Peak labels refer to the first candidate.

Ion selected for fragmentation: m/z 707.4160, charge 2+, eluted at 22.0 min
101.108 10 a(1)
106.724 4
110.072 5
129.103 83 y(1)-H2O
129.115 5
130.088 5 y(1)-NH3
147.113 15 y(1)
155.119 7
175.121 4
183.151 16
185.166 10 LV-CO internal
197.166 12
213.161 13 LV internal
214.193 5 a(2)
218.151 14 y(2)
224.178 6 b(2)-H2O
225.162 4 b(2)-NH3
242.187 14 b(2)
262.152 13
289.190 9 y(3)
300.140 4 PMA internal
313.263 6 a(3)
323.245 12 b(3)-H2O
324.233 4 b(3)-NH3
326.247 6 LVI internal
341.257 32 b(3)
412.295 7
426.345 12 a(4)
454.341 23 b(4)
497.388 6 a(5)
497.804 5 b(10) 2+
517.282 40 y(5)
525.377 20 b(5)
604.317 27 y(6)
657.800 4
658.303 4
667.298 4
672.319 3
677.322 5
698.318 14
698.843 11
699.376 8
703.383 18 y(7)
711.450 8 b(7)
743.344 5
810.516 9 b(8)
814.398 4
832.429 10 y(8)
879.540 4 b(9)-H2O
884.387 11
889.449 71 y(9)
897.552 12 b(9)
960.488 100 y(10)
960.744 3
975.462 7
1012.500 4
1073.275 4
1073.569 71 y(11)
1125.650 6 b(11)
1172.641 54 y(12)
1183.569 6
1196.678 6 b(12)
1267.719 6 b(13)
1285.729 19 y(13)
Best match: KLVIAGEVSPMAAK [0.99]
Elemental formula: C63H112N16O18S | Theoretical neutral mass: 1412.8061 Da | Intensity explained: 82% | Bond coverage: 13 of 13 | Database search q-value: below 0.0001 | Neutral mass: 1412.817 Da | Stretches of unproven order: none

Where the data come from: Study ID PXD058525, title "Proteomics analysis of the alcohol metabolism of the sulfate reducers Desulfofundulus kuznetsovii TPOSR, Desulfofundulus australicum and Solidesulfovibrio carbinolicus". The digestion used trypsin. Note that the data were acquired on Orbitrap Exploris 480 with HCD fragmentation.